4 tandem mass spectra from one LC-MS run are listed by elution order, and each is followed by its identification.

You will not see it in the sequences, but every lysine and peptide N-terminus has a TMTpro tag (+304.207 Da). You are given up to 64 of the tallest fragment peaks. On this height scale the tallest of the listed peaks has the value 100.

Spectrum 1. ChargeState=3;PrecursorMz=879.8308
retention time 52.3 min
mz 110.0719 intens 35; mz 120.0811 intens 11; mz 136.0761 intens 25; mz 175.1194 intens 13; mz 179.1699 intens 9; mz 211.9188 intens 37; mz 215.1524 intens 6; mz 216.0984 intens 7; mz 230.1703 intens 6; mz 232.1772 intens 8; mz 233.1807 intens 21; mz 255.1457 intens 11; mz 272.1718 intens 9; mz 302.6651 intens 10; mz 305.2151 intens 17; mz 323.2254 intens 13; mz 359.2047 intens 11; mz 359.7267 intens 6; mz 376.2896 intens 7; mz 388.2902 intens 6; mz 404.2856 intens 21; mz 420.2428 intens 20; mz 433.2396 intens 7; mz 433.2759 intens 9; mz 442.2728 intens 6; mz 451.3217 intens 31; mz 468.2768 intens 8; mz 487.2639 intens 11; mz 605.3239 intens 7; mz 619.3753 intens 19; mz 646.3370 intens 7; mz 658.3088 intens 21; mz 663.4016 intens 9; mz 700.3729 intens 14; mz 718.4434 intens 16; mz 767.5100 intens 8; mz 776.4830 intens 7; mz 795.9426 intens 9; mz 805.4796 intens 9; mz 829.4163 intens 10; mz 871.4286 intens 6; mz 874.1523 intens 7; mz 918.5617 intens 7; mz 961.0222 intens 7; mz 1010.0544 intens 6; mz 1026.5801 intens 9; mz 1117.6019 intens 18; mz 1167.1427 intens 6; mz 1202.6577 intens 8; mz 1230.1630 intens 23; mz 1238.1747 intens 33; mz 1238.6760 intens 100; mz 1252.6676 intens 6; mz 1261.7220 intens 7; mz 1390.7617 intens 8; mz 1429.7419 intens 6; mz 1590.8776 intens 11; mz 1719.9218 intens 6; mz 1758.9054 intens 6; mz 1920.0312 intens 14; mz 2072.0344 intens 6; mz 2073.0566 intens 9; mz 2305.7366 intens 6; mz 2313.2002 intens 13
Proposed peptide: VSQVSLESLEKENVQSPR
ID confidence: very high
Other possibilities: none
Chemical formula: C101[13C]14H195N27[15N]4O38
Matched peaks:
y1 +R	175.1194
y2 +P	272.1718
y3 +S	359.2047
y4 +Q	487.2639
y6 +NV	700.3729
y7 +E	829.4163
y8 +K	1261.7220
y9 +E	1390.7617
y11 +SL	1590.8776
y11++	795.9426
y12 +E	1719.9218
y14 +SL	1920.0312
y15++ +V	1010.0544
y17++ +SQ	1117.6019
b1 +V	404.2856
b3 +SQ	619.3753
b4 +V	718.4434
b5 +S	805.4796
b6 +L	918.5617
b13++	1026.5801
y2-NH3	255.1457
a1	376.2896
parent-NH3+++	874.1523
whole tag	305.2151

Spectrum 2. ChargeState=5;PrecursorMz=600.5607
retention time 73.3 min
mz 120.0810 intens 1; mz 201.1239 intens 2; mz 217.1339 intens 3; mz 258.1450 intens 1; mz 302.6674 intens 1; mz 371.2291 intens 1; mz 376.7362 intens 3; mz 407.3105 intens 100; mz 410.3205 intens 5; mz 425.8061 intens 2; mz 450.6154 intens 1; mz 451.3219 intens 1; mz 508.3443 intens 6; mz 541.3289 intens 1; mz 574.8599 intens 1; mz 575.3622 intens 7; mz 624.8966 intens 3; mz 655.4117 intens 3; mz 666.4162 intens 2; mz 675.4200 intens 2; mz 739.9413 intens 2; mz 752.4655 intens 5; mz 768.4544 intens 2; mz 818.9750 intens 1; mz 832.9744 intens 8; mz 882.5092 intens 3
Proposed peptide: KLPSDVTEGEVISLGLPFGK
ID confidence: very high
Other possibilities: none
Chemical formula: C119[13C]21H231N25[15N]6O39
Matched peaks:
y1 +K	451.3219
y2 +G	508.3443
y3 +F	655.4117
y4 +P	752.4655
y4++	376.7362
b2++ +KL	425.8061
b5++ +PSD	575.3622
b6++ +V	624.8966
b7++ +T	675.4200
b8++ +E	739.9413
b9++ +G	768.4544
b10++ +E	832.9744
b11++ +V	882.5092
b7-H2O++	666.4162
internal SLG	258.1450
internal ISLG	371.2291
Imm-F	120.0810

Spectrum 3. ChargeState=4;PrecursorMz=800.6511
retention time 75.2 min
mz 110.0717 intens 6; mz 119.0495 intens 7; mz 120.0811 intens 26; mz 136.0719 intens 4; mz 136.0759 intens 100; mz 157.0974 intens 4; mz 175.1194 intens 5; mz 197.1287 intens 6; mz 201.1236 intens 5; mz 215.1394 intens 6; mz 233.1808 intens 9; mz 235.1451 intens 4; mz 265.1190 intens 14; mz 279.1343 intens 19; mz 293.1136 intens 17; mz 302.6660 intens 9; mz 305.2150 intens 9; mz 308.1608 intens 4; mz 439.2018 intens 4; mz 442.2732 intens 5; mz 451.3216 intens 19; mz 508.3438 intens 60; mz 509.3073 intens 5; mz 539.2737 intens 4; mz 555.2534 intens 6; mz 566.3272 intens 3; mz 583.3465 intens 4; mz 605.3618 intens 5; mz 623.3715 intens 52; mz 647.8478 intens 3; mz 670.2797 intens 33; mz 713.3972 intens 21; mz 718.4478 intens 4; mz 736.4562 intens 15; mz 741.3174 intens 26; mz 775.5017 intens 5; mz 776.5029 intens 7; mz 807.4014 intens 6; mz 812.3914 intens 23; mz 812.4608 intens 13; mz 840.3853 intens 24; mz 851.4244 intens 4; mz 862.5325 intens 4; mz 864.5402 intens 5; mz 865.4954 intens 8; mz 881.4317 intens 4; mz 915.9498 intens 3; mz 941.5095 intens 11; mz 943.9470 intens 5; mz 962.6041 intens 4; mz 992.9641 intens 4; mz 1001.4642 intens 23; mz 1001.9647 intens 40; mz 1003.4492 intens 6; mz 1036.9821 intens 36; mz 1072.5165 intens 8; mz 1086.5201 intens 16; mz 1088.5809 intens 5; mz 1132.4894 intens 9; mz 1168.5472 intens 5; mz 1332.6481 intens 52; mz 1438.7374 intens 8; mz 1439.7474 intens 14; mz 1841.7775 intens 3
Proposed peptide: GFGFVEFEDPRDADDAVYELDGK
ID confidence: very high
Other possibilities: none
Chemical formula: C132[13C]14H213N29[15N]4O47
Matched peaks:
y1 +K	451.3216
y2 +G	508.3438
y3 +D	623.3715
y4 +L	736.4562
y5 +E	865.4954
b2 +GF	509.3073
b3 +G	566.3272
b4 +F	713.3972
b5 +V	812.4608
b6 +E	941.5095
b7 +F	1088.5809
b9 +ED	1332.6481
b14++	943.9470
b15++ +D	1001.4642
b16++ +A	1036.9821
b17++ +V	1086.5201
y3-H2O	605.3618
y4-H2O	718.4478
internal YE-CO	265.1190
internal YE	293.1136
internal PRDAD	555.2534
internal PRDADD	670.2797
Imm-F	120.0811
Imm-Y	136.0759
whole tag	305.2150
b15++ isotope	1001.9647

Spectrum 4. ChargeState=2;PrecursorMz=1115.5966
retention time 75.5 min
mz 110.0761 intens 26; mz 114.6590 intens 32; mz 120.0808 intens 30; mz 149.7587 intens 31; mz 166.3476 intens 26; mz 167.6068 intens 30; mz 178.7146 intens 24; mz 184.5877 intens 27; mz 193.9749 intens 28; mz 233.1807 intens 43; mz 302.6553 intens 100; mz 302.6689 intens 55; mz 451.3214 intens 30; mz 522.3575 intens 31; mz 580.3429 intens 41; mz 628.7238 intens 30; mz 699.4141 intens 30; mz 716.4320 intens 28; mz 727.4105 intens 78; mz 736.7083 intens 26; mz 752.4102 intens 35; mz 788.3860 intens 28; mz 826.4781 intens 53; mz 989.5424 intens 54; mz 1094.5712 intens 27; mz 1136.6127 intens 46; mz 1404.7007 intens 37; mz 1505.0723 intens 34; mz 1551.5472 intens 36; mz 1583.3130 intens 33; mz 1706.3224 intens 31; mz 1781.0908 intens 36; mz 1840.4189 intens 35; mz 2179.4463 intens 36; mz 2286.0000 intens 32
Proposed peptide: GFAFVYFENVDDAK
ID confidence: very high
Other possibilities: none
Chemical formula: C93[13C]14H154N18[15N]4O29
Matched peaks:
y1 +K	451.3214
y2 +A	522.3575
y4 +DD	752.4102
y7 +ENV	1094.5712
y9 +YF	1404.7007
b3 +GFA	580.3429
b4 +F	727.4105
b5 +V	826.4781
b6 +Y	989.5424
b7 +F	1136.6127
a4	699.4141
Imm-F	120.0808

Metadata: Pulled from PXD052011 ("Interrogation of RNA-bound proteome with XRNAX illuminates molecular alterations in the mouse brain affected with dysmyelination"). The sample was sourced from Mus musculus. The sample: material: whole brain. The protein sample was treated with trypsin for digestion. Fragmentation by HCD; spectra measured on Q Exactive HF-X.